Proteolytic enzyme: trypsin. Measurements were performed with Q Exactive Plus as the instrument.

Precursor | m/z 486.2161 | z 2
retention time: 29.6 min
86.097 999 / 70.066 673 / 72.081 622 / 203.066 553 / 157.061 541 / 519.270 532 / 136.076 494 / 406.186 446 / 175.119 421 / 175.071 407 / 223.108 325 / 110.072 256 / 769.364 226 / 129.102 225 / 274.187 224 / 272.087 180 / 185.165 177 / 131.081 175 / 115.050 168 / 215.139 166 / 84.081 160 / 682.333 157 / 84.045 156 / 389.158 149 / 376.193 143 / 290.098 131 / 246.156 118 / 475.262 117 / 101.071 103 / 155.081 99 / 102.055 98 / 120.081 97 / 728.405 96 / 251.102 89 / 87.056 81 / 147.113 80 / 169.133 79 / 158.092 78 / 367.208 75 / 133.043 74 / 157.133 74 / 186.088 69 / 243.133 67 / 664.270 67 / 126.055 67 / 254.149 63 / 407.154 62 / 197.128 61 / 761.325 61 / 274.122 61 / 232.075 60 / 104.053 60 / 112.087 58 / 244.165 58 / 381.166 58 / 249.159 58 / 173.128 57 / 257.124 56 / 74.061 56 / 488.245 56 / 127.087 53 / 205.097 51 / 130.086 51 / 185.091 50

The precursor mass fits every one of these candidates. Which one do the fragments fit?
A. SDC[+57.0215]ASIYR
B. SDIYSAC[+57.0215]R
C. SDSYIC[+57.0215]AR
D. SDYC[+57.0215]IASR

Answer: C, SDSYIC[+57.0215]AR. Count of matched b and y ions: 3 for A, 4 for B, 8 for C and 3 for D.

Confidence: 0.99
Annotation:
ion	m/z
y1	175.119
y2	246.156
y3	406.186
y4	519.270
y5	682.333
y6	769.364
b2	203.066
b3	290.098
y1-NH3	158.092
y3-NH3	389.158
b3-H2O	272.087
a2	175.071
internal SY-CO	223.108
internal C[+57.0215]A	232.075
internal SY	251.102
internal IC[+57.0215]	274.122
imm. L/I	86.097
imm. R-NH3	112.087
imm. C(cam)	133.043
imm. Y	136.076